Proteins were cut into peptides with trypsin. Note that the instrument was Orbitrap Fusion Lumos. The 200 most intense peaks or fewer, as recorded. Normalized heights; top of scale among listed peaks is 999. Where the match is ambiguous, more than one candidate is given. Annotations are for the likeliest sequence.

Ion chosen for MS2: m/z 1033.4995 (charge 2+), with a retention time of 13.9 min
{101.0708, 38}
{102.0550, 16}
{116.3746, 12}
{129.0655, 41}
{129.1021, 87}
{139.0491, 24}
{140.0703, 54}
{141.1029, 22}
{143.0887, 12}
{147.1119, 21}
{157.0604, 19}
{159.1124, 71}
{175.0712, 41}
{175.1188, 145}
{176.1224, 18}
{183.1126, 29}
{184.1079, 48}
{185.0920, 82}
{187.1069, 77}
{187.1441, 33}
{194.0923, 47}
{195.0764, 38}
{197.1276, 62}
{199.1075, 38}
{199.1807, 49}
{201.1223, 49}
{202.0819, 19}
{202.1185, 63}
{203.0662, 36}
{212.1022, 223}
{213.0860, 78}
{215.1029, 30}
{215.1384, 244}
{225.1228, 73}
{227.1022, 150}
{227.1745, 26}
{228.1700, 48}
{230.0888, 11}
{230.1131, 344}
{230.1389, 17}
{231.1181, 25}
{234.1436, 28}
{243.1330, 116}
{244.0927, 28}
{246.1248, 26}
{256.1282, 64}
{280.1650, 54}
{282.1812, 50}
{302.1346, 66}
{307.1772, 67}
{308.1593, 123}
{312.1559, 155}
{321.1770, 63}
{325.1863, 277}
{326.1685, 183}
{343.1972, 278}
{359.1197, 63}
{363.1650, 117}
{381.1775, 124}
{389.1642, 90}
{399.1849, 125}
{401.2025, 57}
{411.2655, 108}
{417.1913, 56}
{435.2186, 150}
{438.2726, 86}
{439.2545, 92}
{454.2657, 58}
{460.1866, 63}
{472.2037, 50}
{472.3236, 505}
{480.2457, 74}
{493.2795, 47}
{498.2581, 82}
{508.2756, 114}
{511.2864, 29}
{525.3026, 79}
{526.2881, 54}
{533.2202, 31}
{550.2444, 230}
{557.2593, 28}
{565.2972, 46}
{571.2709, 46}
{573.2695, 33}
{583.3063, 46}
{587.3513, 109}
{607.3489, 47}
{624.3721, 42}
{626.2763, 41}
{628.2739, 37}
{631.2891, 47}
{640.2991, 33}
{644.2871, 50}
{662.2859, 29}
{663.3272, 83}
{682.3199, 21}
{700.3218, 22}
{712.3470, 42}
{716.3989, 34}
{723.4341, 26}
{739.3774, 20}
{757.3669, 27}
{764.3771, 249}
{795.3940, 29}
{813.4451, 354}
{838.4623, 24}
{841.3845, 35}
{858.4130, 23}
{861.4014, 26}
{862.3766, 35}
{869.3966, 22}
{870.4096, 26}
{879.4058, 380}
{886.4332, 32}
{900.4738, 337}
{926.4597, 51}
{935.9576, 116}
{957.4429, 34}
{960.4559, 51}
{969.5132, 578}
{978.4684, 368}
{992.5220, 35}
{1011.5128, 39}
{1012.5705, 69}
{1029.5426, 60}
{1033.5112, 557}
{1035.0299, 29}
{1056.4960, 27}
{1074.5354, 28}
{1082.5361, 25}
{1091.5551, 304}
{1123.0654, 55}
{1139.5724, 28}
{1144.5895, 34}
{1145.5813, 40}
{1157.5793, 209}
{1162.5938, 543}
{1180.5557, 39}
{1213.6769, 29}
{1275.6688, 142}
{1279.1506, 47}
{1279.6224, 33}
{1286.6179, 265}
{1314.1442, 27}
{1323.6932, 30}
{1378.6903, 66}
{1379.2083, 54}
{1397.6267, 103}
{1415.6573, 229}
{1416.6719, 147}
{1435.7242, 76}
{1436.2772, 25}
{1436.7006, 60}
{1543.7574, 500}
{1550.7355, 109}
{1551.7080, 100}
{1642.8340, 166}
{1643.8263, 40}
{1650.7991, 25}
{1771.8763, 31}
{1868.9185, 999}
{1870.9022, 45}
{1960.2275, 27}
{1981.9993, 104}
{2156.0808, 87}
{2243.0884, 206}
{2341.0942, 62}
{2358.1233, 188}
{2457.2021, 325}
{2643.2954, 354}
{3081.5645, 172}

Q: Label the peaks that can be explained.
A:
147.1119 → y1
234.1436 → y2
321.1770 → y3
435.2186 → y4
550.2444 → y5
663.3272 → y6
764.3771 → y7
879.4058 → y8
978.4684 → y9
1091.5551 → y10
1162.5938 → y11
1275.6688 → y12
1435.7242 → y13
1550.7355 → y14
243.1330 → b2
417.1913 → b4
631.2891 → b6
129.1021 → y1-H2O
533.2202 → y5-NH3
861.4014 → y8-H2O
862.3766 → y8-NH3
960.4559 → y9-H2O
1074.5354 → y10-NH3
1144.5895 → y11-H2O
1145.5813 → y11-NH3
225.1228 → b2-H2O
312.1559 → b3-H2O
399.1849 → b4-H2O
498.2581 → b5-H2O
957.4429 → b9-H2O
102.0550 → a1
215.1384 → a2
302.1346 → internal-SVD
389.1642 → internal-SSVD
460.1866 → internal-DC(cam)IA

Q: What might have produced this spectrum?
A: EISSVDC(cam)IALVDTIDNSSK (confident, 99%)
Probable co-eluting peptide: QTLISVVDSSSLPEVKEEEQSPEDALLR, charge 3, m/z 1033.53; its peaks: y1 175.1188, b2 230.1131, b3 343.1972, y4 472.3236, y5 587.3513, y7 813.4451, y8 900.4738, y10 1157.5793, y11 1286.6179, y12 1415.6573, y13 1543.7574, y14 1642.8340, y15 1771.8763, y16 1868.9185, y17 1981.9993, y20 2243.0884, y21 2358.1233, y22 2457.2021, y24 2643.2954